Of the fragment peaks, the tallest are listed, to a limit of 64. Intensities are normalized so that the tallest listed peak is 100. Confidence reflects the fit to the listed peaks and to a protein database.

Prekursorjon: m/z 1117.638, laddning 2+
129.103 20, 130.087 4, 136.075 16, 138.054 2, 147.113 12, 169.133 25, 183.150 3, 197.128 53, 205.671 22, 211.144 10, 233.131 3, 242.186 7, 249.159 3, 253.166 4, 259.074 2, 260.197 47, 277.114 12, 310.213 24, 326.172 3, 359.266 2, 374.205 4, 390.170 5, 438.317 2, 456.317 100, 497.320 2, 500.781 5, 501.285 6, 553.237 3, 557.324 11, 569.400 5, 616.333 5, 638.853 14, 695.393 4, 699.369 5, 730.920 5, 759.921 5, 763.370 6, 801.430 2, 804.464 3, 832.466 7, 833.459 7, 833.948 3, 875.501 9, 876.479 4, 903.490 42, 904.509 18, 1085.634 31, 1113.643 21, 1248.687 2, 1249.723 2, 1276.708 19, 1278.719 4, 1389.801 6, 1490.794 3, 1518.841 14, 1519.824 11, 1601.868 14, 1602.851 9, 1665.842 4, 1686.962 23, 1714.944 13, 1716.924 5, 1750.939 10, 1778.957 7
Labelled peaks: y1 +K at 147.113 | y2 +I at 260.197 | y3 +V at 359.266 | y4 +P at 456.317 | y5 +I at 569.400 | b4 at 497.320 | b7 +TYA at 832.466 | b8 +A at 903.490 | b9^2+ +P at 500.781 | b10 +L at 1113.643 | b10^2+ at 557.324 | b11 +Y at 1276.708 | b11^2+ at 638.853 | b12 +L at 1389.801 | b12^2+ at 695.393 | b13 +E at 1518.841 | b13^2+ at 759.921 | b14 +M(+15.99) at 1665.842 | b15 +I at 1778.957 | y1-H2O at 129.103 | y1-NH3 at 130.087 | y2-H2O at 242.186 | b2-NH3 at 253.166 | b14-CH4SO at 1601.868 | b15-CH4SO at 1714.944 | prec-CH4SO^2+ at 1085.634 | internal-PV-CO at 169.133 | internal-PL-CO at 183.150 | internal-PV at 197.128 | internal-PL at 211.144 | internal-IPV at 310.213 | internal-PLY at 374.205 | internal-LEM(+15.99) at 390.170 | internal-YLEM(+15.99) at 553.237 | internal-PLYLE at 616.333 | internal-PLYLEM(+15.99) at 763.370 | Y immonium at 136.075 | b9^2+ 13C at 501.285
Proposed peptide: IRNLTYAAPLYLEM(+15.99)IPVIK (0.99)
Molecular formula: C105H172N24O27S; Bond coverage: 13 of 18; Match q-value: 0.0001; Protein match: DNA-directed RNA polymerase subunit beta (PF1564, Q8U0M3); Location: 91-109; Precursor neutral mass: 2233.261 Da; Order not shown by the fragments: I1-L4, T5-A7

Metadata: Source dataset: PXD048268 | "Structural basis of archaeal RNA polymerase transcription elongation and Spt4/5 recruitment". Taxonomy: Pyrococcus furiosus. Experimental condition: material: His-tag affinity eluate from cell lysate; genotype: His-tagged rpoD (RNA polymerase subunit D); treatment: pulldown bait: His-tagged RNA polymerase; time: 12 hours growth; medium: half-strength SME with yeast extract, peptone, pyruvate; setting: 95 °C, anaerobic. Protease used: trypsin. These spectra were measured on Q Exactive HF.